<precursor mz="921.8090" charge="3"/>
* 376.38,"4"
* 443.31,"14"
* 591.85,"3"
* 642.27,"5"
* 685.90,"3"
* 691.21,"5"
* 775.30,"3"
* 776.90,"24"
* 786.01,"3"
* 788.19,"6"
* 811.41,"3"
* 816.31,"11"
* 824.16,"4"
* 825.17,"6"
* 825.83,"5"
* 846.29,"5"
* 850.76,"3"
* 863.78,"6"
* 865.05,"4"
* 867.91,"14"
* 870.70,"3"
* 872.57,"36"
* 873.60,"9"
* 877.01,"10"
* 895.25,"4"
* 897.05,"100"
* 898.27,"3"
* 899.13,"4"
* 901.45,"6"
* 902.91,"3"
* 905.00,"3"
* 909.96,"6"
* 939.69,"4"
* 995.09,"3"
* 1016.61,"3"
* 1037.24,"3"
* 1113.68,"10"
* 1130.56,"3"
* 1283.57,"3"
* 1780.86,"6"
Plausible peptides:
  [+229.1629]-YRPEAPGPSVSLS[+79.9663]PMPPSEVK[+229.1629] [98%]
Mods: a TMT 6/10/11-plex tag on the N-terminus, phosphorylation on S13 and a TMT 6/10/11-plex tag on K21
Chemical formula: C115[13C]8H198N27[15N]2O38PS
Precursor error: -2.5 ppm
Share of listed intensity explained: 27%
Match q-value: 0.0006
From protein: Sodium channel modifier 1 (SCNM1, Q9BWG6)
Location: 132-152
Order not fixed by the main ion series: Y1-E4, P6-V10, L12-S13, S18-K21
Explained peaks: 691.21 -> y4, 788.19 -> y5, 443.31 -> y6^2+, 1016.61 -> y7, 1113.68 -> y8, 995.09 -> y17^2+, 775.30 -> b4, 846.29 -> b5, 1283.57 -> b10, 642.27 -> b10^2+, 685.90 -> b11^2+, 1037.24 -> b17^2+, 591.85 -> y9-H3PO4^2+, 776.90 -> b13-H3PO4^2+, 1780.86 -> b15-H3PO4

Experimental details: This one is from Homo sapiens. The sample: strain: HEK293T; material: cells; extract: phosphopeptide enrichment (Fe-NTA); fraction: 6. Cleavage enzyme: trypsin. The instrument was Orbitrap Fusion Lumos, and the fragmentation method was CID. Low-resolution MS/MS; allow 0.5 m/z on fragment masses.